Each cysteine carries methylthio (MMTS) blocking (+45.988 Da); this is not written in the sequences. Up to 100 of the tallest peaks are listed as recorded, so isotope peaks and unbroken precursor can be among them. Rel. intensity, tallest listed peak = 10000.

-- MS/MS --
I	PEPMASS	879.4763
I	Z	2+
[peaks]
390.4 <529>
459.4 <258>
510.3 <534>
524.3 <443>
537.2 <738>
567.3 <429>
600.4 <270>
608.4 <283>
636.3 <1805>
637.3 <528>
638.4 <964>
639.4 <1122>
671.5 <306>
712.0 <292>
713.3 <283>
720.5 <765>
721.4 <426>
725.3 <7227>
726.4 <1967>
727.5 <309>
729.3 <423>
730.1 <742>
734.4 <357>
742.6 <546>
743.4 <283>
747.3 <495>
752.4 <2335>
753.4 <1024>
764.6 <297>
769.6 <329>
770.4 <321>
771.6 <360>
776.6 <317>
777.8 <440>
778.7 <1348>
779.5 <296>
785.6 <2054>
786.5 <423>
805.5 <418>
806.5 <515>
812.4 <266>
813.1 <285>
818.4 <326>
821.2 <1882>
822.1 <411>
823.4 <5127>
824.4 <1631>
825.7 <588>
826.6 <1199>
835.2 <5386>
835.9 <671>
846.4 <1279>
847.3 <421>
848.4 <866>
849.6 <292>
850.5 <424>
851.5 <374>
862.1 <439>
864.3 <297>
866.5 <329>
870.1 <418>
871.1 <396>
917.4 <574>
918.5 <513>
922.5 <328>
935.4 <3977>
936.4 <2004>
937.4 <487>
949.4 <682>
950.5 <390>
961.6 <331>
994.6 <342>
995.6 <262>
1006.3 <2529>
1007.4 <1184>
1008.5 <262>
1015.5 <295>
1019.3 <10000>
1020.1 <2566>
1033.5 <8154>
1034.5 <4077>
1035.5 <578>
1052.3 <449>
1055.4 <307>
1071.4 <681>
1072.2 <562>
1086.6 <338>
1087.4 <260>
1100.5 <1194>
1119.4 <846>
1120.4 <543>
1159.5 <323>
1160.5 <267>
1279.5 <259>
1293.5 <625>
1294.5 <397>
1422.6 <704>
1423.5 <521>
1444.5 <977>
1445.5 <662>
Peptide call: GQKPIDLAPIPYEFVA
Confidence in the match: 99%
PTMs: none
Molecular formula: C84H128N18O23
Calculated monoisotopic mass: 1756.9400 Da
Mass error: -1.1 ppm
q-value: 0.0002
From protein: Large ribosomal subunit protein eL21 (BEMITA_LOCUS7873, A0A9P0AAD5)
Position in protein: 146-161
Protein's organism: Bemisia tabaci
Neutral mass: 1756.938 Da
Marked peaks:
1033.5 b10
725.3 y6
835.2 b15^2
823.4 b8
1034.5 b10+i
935.4 y8
1006.3 y9
752.4 b7
785.6 b14^2
936.4 y8+i
726.4 y6+i
824.4 b8+i
1007.4 y9+i
639.4 b6
753.4 b7+i
1444.5 y13
1119.4 y10
1422.6 b13
1445.5 y13+i
917.4 y8-H2O
1120.4 y10+i
1423.5 b13+i
524.3 b5
805.5 b8-H2O
734.4 b7-H2O
1015.5 b10-H2O

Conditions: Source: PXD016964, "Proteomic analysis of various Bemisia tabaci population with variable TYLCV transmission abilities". Sample: Bemisia tabaci. Cleaved with trypsin. The peptides were measured on LTQ Orbitrap Velos. Fragment tolerance: 0.5 m/z.